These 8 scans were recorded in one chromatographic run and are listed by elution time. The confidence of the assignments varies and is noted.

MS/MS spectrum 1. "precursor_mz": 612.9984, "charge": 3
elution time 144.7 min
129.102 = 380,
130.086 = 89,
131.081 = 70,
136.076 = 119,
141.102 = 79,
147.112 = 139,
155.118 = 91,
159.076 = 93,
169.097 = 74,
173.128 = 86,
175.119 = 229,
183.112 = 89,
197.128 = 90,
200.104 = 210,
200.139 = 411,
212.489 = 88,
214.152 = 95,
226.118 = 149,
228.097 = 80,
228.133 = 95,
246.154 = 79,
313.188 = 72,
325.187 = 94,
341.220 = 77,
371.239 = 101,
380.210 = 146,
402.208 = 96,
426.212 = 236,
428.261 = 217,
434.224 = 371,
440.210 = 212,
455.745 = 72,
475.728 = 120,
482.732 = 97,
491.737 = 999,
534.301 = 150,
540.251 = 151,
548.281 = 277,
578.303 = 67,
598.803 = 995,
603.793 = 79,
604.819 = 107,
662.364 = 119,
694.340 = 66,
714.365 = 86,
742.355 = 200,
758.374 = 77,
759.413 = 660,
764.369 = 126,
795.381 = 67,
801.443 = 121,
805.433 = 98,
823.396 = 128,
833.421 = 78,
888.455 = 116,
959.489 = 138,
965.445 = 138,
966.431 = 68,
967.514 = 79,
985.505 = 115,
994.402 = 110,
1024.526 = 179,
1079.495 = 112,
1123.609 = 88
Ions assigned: 147.112 = y1, 1123.609 = y12, 805.433 = y17^2, 228.133 = b2, 714.365 = b7, 967.514 = b10, 1024.526 = b11, 129.102 = y1-H2O, 130.086 = y1-NH3, 200.139 = a2
Ranking:
1. NISSAQIVGPGPKPDASAK (prob. 0.90)
Apparently also in the isolation window: MDERPIHAEPQYPVR (3+, m/z 613.30): 175.119 = y1, 371.239 = y3, 534.301 = y4, 662.364 = y5, 742.355 = b6, 759.413 = y6, 888.455 = y7, 959.489 = y8, 1079.495 = b9

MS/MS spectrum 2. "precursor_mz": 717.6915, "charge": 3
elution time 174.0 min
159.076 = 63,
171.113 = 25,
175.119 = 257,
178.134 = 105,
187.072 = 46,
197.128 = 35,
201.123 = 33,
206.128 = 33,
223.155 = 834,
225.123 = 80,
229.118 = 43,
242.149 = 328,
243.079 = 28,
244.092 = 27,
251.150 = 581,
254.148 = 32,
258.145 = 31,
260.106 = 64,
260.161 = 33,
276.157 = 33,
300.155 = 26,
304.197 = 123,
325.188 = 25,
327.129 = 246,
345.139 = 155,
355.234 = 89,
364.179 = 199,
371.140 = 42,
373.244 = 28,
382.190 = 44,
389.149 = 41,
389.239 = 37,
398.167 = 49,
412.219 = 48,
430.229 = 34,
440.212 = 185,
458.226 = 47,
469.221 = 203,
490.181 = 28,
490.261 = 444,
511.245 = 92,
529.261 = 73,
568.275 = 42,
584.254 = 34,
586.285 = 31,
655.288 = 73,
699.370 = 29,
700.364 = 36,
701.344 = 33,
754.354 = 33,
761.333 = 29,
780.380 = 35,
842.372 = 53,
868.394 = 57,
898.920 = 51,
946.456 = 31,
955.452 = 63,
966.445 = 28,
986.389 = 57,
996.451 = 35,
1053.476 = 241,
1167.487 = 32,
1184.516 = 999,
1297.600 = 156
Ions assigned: 276.157 = y2, 389.239 = y3, 842.372 = y14^2, 898.920 = y15^2, 955.452 = y16^2, 242.149 = b2, 355.234 = b3, 258.145 = y2-H2O, 761.333 = y12-H2O^2, 946.456 = y16-H2O^2, 225.123 = b2-NH3
Ranking:
1. LQLLSGEHRPEDEEELEK (prob. 0.90)
Apparently also in the isolation window: HIMGQNVADYMR (2+, m/z 717.84): 175.119 = y1, 251.150 = b2, 382.190 = b3, 469.221 = y3, 655.288 = y5, 754.354 = y6, 780.380 = b7, 868.394 = y7, 966.445 = b9, 996.451 = y8, 1053.476 = y9, 1184.516 = y10, 1297.600 = y11

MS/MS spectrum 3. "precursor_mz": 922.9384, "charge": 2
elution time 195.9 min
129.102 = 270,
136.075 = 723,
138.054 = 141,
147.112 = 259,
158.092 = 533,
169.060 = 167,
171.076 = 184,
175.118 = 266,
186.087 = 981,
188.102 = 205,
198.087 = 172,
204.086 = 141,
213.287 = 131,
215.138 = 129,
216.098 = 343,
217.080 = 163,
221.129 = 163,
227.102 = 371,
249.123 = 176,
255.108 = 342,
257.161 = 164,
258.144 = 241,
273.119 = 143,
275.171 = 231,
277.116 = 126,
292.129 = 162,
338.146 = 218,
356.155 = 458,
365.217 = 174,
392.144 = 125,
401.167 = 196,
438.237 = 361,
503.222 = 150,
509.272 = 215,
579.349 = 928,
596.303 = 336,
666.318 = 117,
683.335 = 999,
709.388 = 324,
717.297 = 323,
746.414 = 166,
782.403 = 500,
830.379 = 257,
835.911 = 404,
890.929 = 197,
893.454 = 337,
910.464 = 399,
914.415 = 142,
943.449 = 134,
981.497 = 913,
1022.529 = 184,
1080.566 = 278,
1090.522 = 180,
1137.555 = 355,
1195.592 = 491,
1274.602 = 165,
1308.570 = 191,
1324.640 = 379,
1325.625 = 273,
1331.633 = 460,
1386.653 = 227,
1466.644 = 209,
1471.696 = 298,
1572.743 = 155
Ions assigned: 147.112 = y1, 275.171 = y2, 438.237 = y3, 509.272 = y4, 596.303 = y5, 683.335 = y6, 782.403 = y7, 910.464 = y8, 981.497 = y9, 1080.566 = y10, 1195.592 = y11, 1324.640 = y12, 1471.696 = y13, 1572.743 = y14, 186.087 = b2, 273.119 = b3, 129.102 = y1-H2O, 257.161 = y2-H2O, 258.144 = y2-NH3, 169.060 = b2-NH3, 255.108 = b3-H2O, 356.155 = b4-H2O, 503.222 = b5-H2O, 158.092 = a2, 914.415 = precursor-NH3^2, 221.129 = TF-CO internal, 249.123 = TF internal, 277.116 = FE internal, 292.129 = YQ internal, 392.144 = FED internal, 136.075 = Imm-Y
Ranking:
1. NASTFEDVAQVSSAYQK (prob. 0.99)

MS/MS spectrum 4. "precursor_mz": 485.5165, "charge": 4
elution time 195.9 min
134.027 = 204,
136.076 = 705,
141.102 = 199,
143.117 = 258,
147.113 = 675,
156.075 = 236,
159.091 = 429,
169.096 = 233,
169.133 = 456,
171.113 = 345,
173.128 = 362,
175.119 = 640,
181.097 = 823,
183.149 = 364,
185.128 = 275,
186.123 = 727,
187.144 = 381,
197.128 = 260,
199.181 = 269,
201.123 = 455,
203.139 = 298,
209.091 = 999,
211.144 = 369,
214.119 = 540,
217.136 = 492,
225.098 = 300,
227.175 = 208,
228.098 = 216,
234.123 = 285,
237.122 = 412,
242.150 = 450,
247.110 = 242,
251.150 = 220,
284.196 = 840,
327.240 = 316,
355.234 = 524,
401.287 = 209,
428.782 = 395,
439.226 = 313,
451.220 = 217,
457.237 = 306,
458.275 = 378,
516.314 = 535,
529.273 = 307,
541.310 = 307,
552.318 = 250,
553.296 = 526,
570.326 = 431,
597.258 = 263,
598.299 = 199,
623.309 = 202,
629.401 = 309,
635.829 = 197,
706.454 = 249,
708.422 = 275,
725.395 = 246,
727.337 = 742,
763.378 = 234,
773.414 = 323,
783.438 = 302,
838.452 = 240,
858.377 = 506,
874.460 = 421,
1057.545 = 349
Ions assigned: 147.113 = y1, 1057.545 = y9, 529.273 = y9^2, 635.829 = y11^2, 242.150 = b2, 457.237 = b4, 570.326 = b5, 783.438 = b7, 708.422 = y6-H2O, 439.226 = b4-H2O, 552.318 = b5-H2O, 553.296 = b5-NH3
Ranking:
1. QLTNLVNVC[Carboxymethyl]LGSHINKK (prob. 0.90)

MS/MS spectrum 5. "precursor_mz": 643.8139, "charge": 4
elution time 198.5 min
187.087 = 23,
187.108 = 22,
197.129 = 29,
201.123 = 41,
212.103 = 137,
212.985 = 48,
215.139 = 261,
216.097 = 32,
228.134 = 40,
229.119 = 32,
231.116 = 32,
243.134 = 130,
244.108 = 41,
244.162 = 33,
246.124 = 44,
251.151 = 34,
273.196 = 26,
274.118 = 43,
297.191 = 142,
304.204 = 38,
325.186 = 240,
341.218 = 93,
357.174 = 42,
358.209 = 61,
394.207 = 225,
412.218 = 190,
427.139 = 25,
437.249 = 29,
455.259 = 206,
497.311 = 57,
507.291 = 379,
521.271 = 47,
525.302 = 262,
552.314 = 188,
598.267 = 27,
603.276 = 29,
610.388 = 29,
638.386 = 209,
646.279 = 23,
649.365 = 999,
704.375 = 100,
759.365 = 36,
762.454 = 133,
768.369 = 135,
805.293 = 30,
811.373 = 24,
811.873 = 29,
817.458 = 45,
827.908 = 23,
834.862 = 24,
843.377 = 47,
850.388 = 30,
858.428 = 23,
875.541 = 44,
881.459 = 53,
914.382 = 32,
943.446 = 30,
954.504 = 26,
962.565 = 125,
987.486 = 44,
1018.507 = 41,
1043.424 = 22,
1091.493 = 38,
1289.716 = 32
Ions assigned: 244.162 = y2, 341.218 = y3, 827.908 = y14^2, 229.119 = b2, 603.276 = b5, 201.123 = a2
Ranking:
1. LDLNM[Oxidation]LSDSENPQHLELHEPPK (prob. 0.60)

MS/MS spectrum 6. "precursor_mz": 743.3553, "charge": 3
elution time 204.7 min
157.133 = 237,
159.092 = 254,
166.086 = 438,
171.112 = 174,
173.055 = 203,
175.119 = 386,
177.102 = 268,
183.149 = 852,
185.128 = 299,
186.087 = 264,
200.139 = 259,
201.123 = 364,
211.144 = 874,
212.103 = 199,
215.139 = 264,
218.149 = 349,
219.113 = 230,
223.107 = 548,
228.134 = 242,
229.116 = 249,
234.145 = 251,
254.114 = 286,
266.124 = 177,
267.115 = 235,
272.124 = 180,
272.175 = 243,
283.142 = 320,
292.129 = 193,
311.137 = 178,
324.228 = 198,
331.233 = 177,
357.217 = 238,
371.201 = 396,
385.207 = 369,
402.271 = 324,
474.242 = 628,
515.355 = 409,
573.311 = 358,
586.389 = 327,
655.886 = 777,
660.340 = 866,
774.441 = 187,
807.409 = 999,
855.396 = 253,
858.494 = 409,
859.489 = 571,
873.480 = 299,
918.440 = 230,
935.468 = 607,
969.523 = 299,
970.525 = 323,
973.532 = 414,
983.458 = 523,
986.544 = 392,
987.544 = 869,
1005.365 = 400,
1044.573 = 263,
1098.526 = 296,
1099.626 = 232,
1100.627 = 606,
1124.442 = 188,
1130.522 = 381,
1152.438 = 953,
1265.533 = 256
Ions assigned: 175.119 = y1, 474.242 = y4, 573.311 = y5, 660.340 = y6, 807.409 = y7, 935.468 = y8, 1098.526 = y9, 185.128 = b2, 855.396 = b8, 983.458 = b9, 1130.522 = b10, 918.440 = y8-NH3, 157.133 = a2
Ranking:
1. LAC[Carboxymethyl]THTGIQFYQFSVGNQR (prob. 0.99)

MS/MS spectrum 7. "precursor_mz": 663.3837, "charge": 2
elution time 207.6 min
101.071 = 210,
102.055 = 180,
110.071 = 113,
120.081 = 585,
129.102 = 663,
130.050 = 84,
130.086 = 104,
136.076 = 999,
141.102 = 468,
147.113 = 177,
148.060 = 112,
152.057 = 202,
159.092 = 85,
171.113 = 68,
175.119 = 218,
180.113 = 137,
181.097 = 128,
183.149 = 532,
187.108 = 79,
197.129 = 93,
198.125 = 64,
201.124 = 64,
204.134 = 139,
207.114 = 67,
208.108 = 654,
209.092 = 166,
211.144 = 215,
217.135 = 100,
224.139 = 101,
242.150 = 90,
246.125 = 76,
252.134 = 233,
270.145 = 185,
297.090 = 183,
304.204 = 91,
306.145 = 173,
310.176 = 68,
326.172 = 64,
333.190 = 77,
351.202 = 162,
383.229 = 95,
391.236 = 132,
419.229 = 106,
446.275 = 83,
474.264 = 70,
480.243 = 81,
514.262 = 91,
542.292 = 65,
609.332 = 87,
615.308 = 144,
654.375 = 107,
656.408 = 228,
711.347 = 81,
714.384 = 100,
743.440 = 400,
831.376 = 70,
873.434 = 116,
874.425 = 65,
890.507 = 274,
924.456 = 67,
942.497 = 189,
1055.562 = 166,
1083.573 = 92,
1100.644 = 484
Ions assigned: 175.119 = y1, 333.190 = y3, 446.275 = y4, 656.408 = y6, 743.440 = y7, 890.507 = y8, 1100.644 = y10, 208.108 = b2-H2O, 209.092 = b2-NH3, 306.145 = b3-NH3, 419.229 = b4-NH3, 101.071 = a1, 198.125 = a2, 654.375 = precursor-H2O^2, 120.081 = Imm-F
Ranking:
1. QPPLFSPLISAR (prob. 0.99)

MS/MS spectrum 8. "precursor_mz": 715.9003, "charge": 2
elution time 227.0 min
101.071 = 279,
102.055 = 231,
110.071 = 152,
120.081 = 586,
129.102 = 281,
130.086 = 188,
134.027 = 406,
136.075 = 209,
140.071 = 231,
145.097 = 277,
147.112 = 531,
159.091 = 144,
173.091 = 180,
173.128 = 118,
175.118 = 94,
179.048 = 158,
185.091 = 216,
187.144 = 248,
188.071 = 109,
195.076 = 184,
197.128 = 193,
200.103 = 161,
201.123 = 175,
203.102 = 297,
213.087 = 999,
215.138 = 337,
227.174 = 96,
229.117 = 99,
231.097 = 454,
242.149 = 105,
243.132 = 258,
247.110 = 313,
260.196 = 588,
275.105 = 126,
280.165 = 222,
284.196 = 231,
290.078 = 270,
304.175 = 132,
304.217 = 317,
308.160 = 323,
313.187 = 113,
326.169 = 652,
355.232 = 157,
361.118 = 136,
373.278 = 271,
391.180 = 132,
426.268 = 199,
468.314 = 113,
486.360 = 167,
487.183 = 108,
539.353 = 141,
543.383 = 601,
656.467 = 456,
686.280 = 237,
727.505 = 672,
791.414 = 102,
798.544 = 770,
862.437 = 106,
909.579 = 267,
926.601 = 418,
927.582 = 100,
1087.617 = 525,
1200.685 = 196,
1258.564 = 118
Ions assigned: 147.112 = y1, 260.196 = y2, 373.278 = y3, 486.360 = y4, 543.383 = y5, 656.467 = y6, 727.505 = y7, 798.544 = y8, 926.601 = y9, 1087.617 = y10, 1200.685 = y11, 231.097 = b2, 129.102 = y1-H2O, 130.086 = y1-NH3, 909.579 = y9-NH3, 213.087 = b2-H2O, 326.169 = b3-H2O, 487.183 = b4-H2O, 686.280 = b6-H2O, 102.055 = a1, 203.102 = a2, 187.144 = TL-CO internal, 197.128 = TL-H2O internal, 200.103 = QA internal, 215.138 = TL internal, 227.174 = LI internal, 242.149 = ALG internal, 247.110 = LC[Carboxymethyl]-CO internal, 275.105 = LC[Carboxymethyl] internal, 284.196 = LGL internal, 290.078 = C[Carboxymethyl]Q internal, 313.187 = AALG internal, 355.232 = ALGL internal, 361.118 = C[Carboxymethyl]QA internal, 101.071 = Imm-Q
Ranking:
1. ETLC[Carboxymethyl]QAALGLILK (prob. 0.99)

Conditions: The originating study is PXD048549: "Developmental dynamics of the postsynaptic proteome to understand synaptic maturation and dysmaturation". Species listed for the study: Callithrix jacchus and Mus musculus. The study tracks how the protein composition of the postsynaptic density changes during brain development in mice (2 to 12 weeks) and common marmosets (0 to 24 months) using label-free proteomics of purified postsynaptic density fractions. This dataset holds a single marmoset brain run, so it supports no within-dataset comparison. Sample details: health: normal; time: adult; extract: postsynaptic density fraction. Proteins were digested with trypsin. Instrument: Q Exactive HF-X, HCD.